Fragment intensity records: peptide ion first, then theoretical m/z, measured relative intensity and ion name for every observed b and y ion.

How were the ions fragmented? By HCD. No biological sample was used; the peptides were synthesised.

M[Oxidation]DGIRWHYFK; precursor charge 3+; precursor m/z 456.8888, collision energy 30
```
#1 Mz:147.113 | rel:355 | assignment:y1
#2 Mz:294.181 | rel:246 | assignment:y2
#3 Mz:297.655 | rel:29 | assignment:y4^2
#4 Mz:388.181 | rel:59 | assignment:b6^2
#5 Mz:457.245 | rel:519 | assignment:y3
#6 Mz:468.746 | rel:27 | assignment:y6^2
#7 Mz:525.288 | rel:102 | assignment:y7^2
#8 Mz:538.243 | rel:26 | assignment:b8^2
#9 Mz:553.798 | rel:999 | assignment:y8^2
#10 Mz:589.276 | rel:19 | assignment:b5
#11 Mz:594.303 | rel:68 | assignment:y4
#12 Mz:611.312 | rel:405 | assignment:y9^2
#13 Mz:775.356 | rel:26 | assignment:b6
#14 Mz:780.383 | rel:21 | assignment:y5
```

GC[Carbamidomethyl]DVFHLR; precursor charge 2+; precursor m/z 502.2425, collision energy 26
```
#1 Mz:175.119 | rel:451 | assignment:y1
#2 Mz:218.059 | rel:420 | assignment:b2
#3 Mz:288.203 | rel:332 | assignment:y2
#4 Mz:333.086 | rel:695 | assignment:b3
#5 Mz:393.716 | rel:314 | assignment:y6^2
#6 Mz:425.262 | rel:488 | assignment:y3
#7 Mz:432.155 | rel:150 | assignment:b4
#8 Mz:473.732 | rel:565 | assignment:y7^2
#9 Mz:572.330 | rel:999 | assignment:y4
#10 Mz:671.399 | rel:328 | assignment:y5
#11 Mz:786.426 | rel:821 | assignment:y6
```

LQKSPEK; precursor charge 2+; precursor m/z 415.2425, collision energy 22
```
#1 Mz:147.113 | rel:131 | assignment:y1
#2 Mz:242.150 | rel:467 | assignment:b2
#3 Mz:276.155 | rel:11 | assignment:y2
#4 Mz:294.671 | rel:3 | assignment:y5^2
#5 Mz:342.190 | rel:15 | assignment:b6^2
#6 Mz:358.701 | rel:200 | assignment:y6^2
#7 Mz:370.245 | rel:31 | assignment:b3
#8 Mz:373.208 | rel:109 | assignment:y3
#9 Mz:457.277 | rel:55 | assignment:b4
#10 Mz:460.240 | rel:260 | assignment:y4
#11 Mz:554.330 | rel:5 | assignment:b5
#12 Mz:588.335 | rel:999 | assignment:y5
#13 Mz:683.372 | rel:107 | assignment:b6
#14 Mz:716.394 | rel:210 | assignment:y6
```

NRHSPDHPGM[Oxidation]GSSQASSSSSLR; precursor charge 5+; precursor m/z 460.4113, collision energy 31
```
#1 Mz:175.119 | rel:377 | assignment:y1
#2 Mz:204.609 | rel:162 | assignment:b3^2
#3 Mz:248.125 | rel:125 | assignment:b4^2
#4 Mz:375.235 | rel:360 | assignment:y3
#5 Mz:382.502 | rel:142 | assignment:b10^3
#6 Mz:401.509 | rel:141 | assignment:b11^3
#7 Mz:408.210 | rel:157 | assignment:b3
#8 Mz:422.694 | rel:588 | assignment:b7^2
#9 Mz:430.520 | rel:355 | assignment:b12^3
#10 Mz:459.530 | rel:209 | assignment:b13^3
#11 Mz:462.267 | rel:799 | assignment:y4
#12 Mz:495.242 | rel:99 | assignment:b4
#13 Mz:499.731 | rel:130 | assignment:b9^2
#14 Mz:549.299 | rel:999 | assignment:y5
#15 Mz:573.249 | rel:213 | assignment:b10^2
#16 Mz:601.760 | rel:570 | assignment:b11^2
#17 Mz:645.276 | rel:346 | assignment:b12^2
#18 Mz:688.792 | rel:166 | assignment:b13^2
#19 Mz:707.322 | rel:504 | assignment:b6
#20 Mz:723.363 | rel:616 | assignment:y7
#21 Mz:752.821 | rel:245 | assignment:b14^2
#22 Mz:788.339 | rel:101 | assignment:b15^2
#23 Mz:794.400 | rel:121 | assignment:y8
#24 Mz:844.381 | rel:413 | assignment:b7
```

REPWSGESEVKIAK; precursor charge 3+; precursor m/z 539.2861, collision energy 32
```
#1 Mz:147.113 | rel:390 | assignment:y1
#2 Mz:218.150 | rel:361 | assignment:y2
#3 Mz:230.168 | rel:16 | assignment:y4^2
#4 Mz:279.702 | rel:129 | assignment:y5^2
#5 Mz:285.145 | rel:327 | assignment:b4^2
#6 Mz:286.151 | rel:465 | assignment:b2
#7 Mz:328.661 | rel:61 | assignment:b5^2
#8 Mz:331.234 | rel:316 | assignment:y3
#9 Mz:344.224 | rel:32 | assignment:y6^2
#10 Mz:357.172 | rel:41 | assignment:b6^2
#11 Mz:383.204 | rel:309 | assignment:b3
#12 Mz:387.740 | rel:719 | assignment:y7^2
#13 Mz:421.693 | rel:65 | assignment:b7^2
#14 Mz:459.329 | rel:406 | assignment:y4
#15 Mz:465.209 | rel:78 | assignment:b8^2
#16 Mz:480.772 | rel:293 | assignment:y9^2
#17 Mz:524.288 | rel:216 | assignment:y10^2
#18 Mz:529.731 | rel:28 | assignment:b9^2
#19 Mz:558.397 | rel:606 | assignment:y5
#20 Mz:569.283 | rel:877 | assignment:b4
#21 Mz:579.265 | rel:11 | assignment:b10^2
#22 Mz:617.327 | rel:14 | assignment:y11^2
#23 Mz:643.312 | rel:25 | assignment:b11^2
#24 Mz:656.315 | rel:585 | assignment:b5
#25 Mz:665.854 | rel:57 | assignment:y12^2
#26 Mz:687.440 | rel:351 | assignment:y6
#27 Mz:699.854 | rel:175 | assignment:b12^2
#28 Mz:713.337 | rel:999 | assignment:b6
#29 Mz:730.375 | rel:8 | assignment:y13^2
#30 Mz:735.373 | rel:190 | assignment:b13^2
#31 Mz:774.472 | rel:926 | assignment:y7
#32 Mz:842.379 | rel:565 | assignment:b7
#33 Mz:903.515 | rel:189 | assignment:y8
#34 Mz:929.411 | rel:123 | assignment:b8
#35 Mz:960.536 | rel:342 | assignment:y9
#36 Mz:1047.568 | rel:202 | assignment:y10
#37 Mz:1058.454 | rel:218 | assignment:b9
#38 Mz:1157.522 | rel:176 | assignment:b10
#39 Mz:1233.647 | rel:12 | assignment:y11
#40 Mz:1285.617 | rel:25 | assignment:b11
```

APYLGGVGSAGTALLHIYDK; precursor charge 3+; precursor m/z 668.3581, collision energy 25
```
#1 Mz:147.113 | rel:74 | assignment:y1
#2 Mz:169.097 | rel:234 | assignment:b2
#3 Mz:262.140 | rel:40 | assignment:y2
#4 Mz:332.160 | rel:333 | assignment:b3
#5 Mz:394.719 | rel:30 | assignment:y6^2
#6 Mz:425.203 | rel:92 | assignment:y3
#7 Mz:445.245 | rel:251 | assignment:b4
#8 Mz:486.779 | rel:68 | assignment:y8^2
#9 Mz:502.266 | rel:92 | assignment:b5
#10 Mz:537.303 | rel:43 | assignment:y9^2
#11 Mz:538.287 | rel:81 | assignment:y4
#12 Mz:559.287 | rel:43 | assignment:b6
#13 Mz:565.814 | rel:31 | assignment:y10^2
#14 Mz:601.332 | rel:43 | assignment:y11^2
#15 Mz:658.356 | rel:94 | assignment:b7
#16 Mz:673.359 | rel:277 | assignment:y13^2
#17 Mz:675.346 | rel:176 | assignment:y5
#18 Mz:715.377 | rel:35 | assignment:b8
#19 Mz:722.893 | rel:58 | assignment:y14^2
#20 Mz:733.394 | rel:43 | assignment:b16^2
#21 Mz:751.404 | rel:226 | assignment:y15^2
#22 Mz:779.915 | rel:999 | assignment:y16^2
#23 Mz:788.430 | rel:130 | assignment:y6
#24 Mz:789.936 | rel:40 | assignment:b17^2
#25 Mz:802.409 | rel:30 | assignment:b9
#26 Mz:836.457 | rel:454 | assignment:y17^2
#27 Mz:871.467 | rel:26 | assignment:b18^2
#28 Mz:901.514 | rel:116 | assignment:y7
#29 Mz:917.989 | rel:350 | assignment:y18^2
#30 Mz:928.981 | rel:54 | assignment:b19^2
#31 Mz:966.515 | rel:32 | assignment:y19^2
#32 Mz:972.551 | rel:69 | assignment:y8
#33 Mz:1102.553 | rel:39 | assignment:b13
#34 Mz:1130.620 | rel:80 | assignment:y10
#35 Mz:1345.711 | rel:26 | assignment:y13
```

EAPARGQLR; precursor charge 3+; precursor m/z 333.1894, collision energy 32
```
#1 Mz:175.119 | rel:318 | assignment:y1
#2 Mz:288.203 | rel:42 | assignment:y2
#3 Mz:315.196 | rel:109 | assignment:y5^2
#4 Mz:350.714 | rel:999 | assignment:y6^2
#5 Mz:399.241 | rel:835 | assignment:y7^2
#6 Mz:434.759 | rel:39 | assignment:y8^2
#7 Mz:473.283 | rel:236 | assignment:y4
```

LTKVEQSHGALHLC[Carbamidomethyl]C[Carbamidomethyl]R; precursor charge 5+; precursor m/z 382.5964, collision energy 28
```
#1 Mz:175.119 | rel:90 | assignment:y1
#2 Mz:215.139 | rel:49 | assignment:b2
#3 Mz:304.636 | rel:118 | assignment:y4^2
#4 Mz:335.150 | rel:98 | assignment:y2
#5 Mz:373.165 | rel:181 | assignment:y5^2
#6 Mz:375.180 | rel:120 | assignment:y9^3
#7 Mz:404.190 | rel:85 | assignment:y10^3
#8 Mz:429.707 | rel:68 | assignment:y6^2
#9 Mz:446.877 | rel:156 | assignment:y11^3
#10 Mz:489.891 | rel:268 | assignment:y12^3
#11 Mz:493.737 | rel:506 | assignment:y8^2
#12 Mz:495.180 | rel:566 | assignment:y3
#13 Mz:522.914 | rel:999 | assignment:y13^3
#14 Mz:526.280 | rel:145 | assignment:b10^2
#15 Mz:562.266 | rel:294 | assignment:y9^2
#16 Mz:565.612 | rel:188 | assignment:y14^3
#17 Mz:605.782 | rel:296 | assignment:y10^2
#18 Mz:608.264 | rel:461 | assignment:y4
#19 Mz:669.811 | rel:243 | assignment:y11^2
#20 Mz:734.333 | rel:251 | assignment:y12^2
#21 Mz:745.323 | rel:100 | assignment:y5
#22 Mz:858.407 | rel:42 | assignment:y6
#23 Mz:986.466 | rel:79 | assignment:y8
```

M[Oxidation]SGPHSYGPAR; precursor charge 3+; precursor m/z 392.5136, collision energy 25
```
#1 Mz:172.108 | rel:479 | assignment:y3^2
#2 Mz:175.119 | rel:142 | assignment:y1
#3 Mz:200.619 | rel:306 | assignment:y4^2
#4 Mz:235.075 | rel:61 | assignment:b2
#5 Mz:246.156 | rel:262 | assignment:y2
#6 Mz:263.608 | rel:67 | assignment:b5^2
#7 Mz:343.209 | rel:751 | assignment:y3
#8 Mz:394.196 | rel:205 | assignment:y7^2
#9 Mz:400.230 | rel:999 | assignment:y4
#10 Mz:442.722 | rel:321 | assignment:y8^2
#11 Mz:471.233 | rel:511 | assignment:y9^2
#12 Mz:514.749 | rel:875 | assignment:y10^2
#13 Mz:563.294 | rel:255 | assignment:y5
#14 Mz:650.326 | rel:502 | assignment:y6
#15 Mz:787.385 | rel:118 | assignment:y7
```

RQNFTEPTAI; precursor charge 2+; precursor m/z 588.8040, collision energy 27
```
#1 Mz:132.102 | rel:110 | assignment:y1
#2 Mz:203.139 | rel:187 | assignment:y2
#3 Mz:285.167 | rel:11 | assignment:b2
#4 Mz:304.187 | rel:21 | assignment:y3
#5 Mz:324.167 | rel:16 | assignment:b5^2
#6 Mz:388.688 | rel:28 | assignment:b6^2
#7 Mz:399.210 | rel:20 | assignment:b3
#8 Mz:401.239 | rel:307 | assignment:y4
#9 Mz:437.214 | rel:20 | assignment:b7^2
#10 Mz:487.738 | rel:62 | assignment:b8^2
#11 Mz:523.257 | rel:44 | assignment:b9^2
#12 Mz:530.282 | rel:13 | assignment:y5
#13 Mz:546.278 | rel:64 | assignment:b4
#14 Mz:631.330 | rel:3 | assignment:y6
#15 Mz:647.326 | rel:112 | assignment:b5
#16 Mz:776.369 | rel:999 | assignment:b6
#17 Mz:873.421 | rel:8 | assignment:b7
#18 Mz:974.469 | rel:234 | assignment:b8
#19 Mz:1045.506 | rel:160 | assignment:b9
```

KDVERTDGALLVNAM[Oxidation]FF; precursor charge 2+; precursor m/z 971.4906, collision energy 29
```
#1 Mz:166.086 | rel:169 | assignment:y1
#2 Mz:244.129 | rel:87 | assignment:b2
#3 Mz:313.155 | rel:434 | assignment:y2
#4 Mz:460.190 | rel:467 | assignment:y3
#5 Mz:531.227 | rel:156 | assignment:y4
#6 Mz:543.283 | rel:77 | assignment:b10^2
#7 Mz:599.825 | rel:273 | assignment:b11^2
#8 Mz:628.341 | rel:79 | assignment:b5
#9 Mz:645.270 | rel:332 | assignment:y5
#10 Mz:649.359 | rel:215 | assignment:b12^2
#11 Mz:706.381 | rel:369 | assignment:b13^2
#12 Mz:741.899 | rel:768 | assignment:b14^2
#13 Mz:744.339 | rel:181 | assignment:y6
#14 Mz:815.417 | rel:999 | assignment:b15^2
#15 Mz:844.416 | rel:386 | assignment:b7
#16 Mz:857.423 | rel:233 | assignment:y7
#17 Mz:888.951 | rel:688 | assignment:b16^2
#18 Mz:972.474 | rel:205 | assignment:b9
#19 Mz:1085.559 | rel:381 | assignment:b10
#20 Mz:1198.643 | rel:463 | assignment:b11
#21 Mz:1297.711 | rel:650 | assignment:b12
#22 Mz:1411.754 | rel:189 | assignment:b13
#23 Mz:1482.791 | rel:142 | assignment:b14
```

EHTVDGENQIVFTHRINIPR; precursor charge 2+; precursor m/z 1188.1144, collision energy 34
```
#1 Mz:175.119 | rel:43 | assignment:y1
#2 Mz:267.109 | rel:100 | assignment:b2
#3 Mz:272.172 | rel:114 | assignment:y2
#4 Mz:368.156 | rel:63 | assignment:b3
#5 Mz:385.256 | rel:16 | assignment:y3
#6 Mz:467.225 | rel:8 | assignment:b4
#7 Mz:499.299 | rel:29 | assignment:y4
#8 Mz:582.252 | rel:40 | assignment:b5
#9 Mz:612.383 | rel:38 | assignment:y5
#10 Mz:639.273 | rel:8 | assignment:b6
#11 Mz:747.439 | rel:18 | assignment:y12^2
#12 Mz:768.316 | rel:20 | assignment:b7
#13 Mz:768.484 | rel:9 | assignment:y6
#14 Mz:804.460 | rel:109 | assignment:y13^2
#15 Mz:868.981 | rel:9 | assignment:y14^2
#16 Mz:882.359 | rel:16 | assignment:b8
#17 Mz:897.492 | rel:999 | assignment:y15^2
#18 Mz:905.543 | rel:14 | assignment:y7
#19 Mz:955.006 | rel:25 | assignment:y16^2
#20 Mz:995.990 | rel:28 | assignment:b17^2
#21 Mz:1004.540 | rel:22 | assignment:y17^2
#22 Mz:1006.590 | rel:16 | assignment:y8
#23 Mz:1010.417 | rel:36 | assignment:b9
#24 Mz:1052.532 | rel:24 | assignment:b18^2
#25 Mz:1055.064 | rel:35 | assignment:y18^2
#26 Mz:1101.059 | rel:9 | assignment:b19^2
#27 Mz:1123.593 | rel:118 | assignment:y19^2
#28 Mz:1153.659 | rel:17 | assignment:y9
#29 Mz:1222.570 | rel:23 | assignment:b11
#30 Mz:1252.727 | rel:14 | assignment:y10
#31 Mz:1365.811 | rel:9 | assignment:y11
#32 Mz:1369.638 | rel:8 | assignment:b12
```

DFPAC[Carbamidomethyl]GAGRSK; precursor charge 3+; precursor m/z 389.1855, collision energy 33
```
#1 Mz:147.113 | rel:276 | assignment:y1
#2 Mz:234.145 | rel:47 | assignment:y2
#3 Mz:263.103 | rel:91 | assignment:b2
#4 Mz:288.167 | rel:41 | assignment:y6^2
#5 Mz:368.182 | rel:462 | assignment:y7^2
#6 Mz:403.701 | rel:302 | assignment:y8^2
#7 Mz:447.267 | rel:98 | assignment:y4
#8 Mz:452.227 | rel:719 | assignment:y9^2
#9 Mz:575.326 | rel:854 | assignment:y6
#10 Mz:735.357 | rel:999 | assignment:y7
#11 Mz:806.394 | rel:779 | assignment:y8
```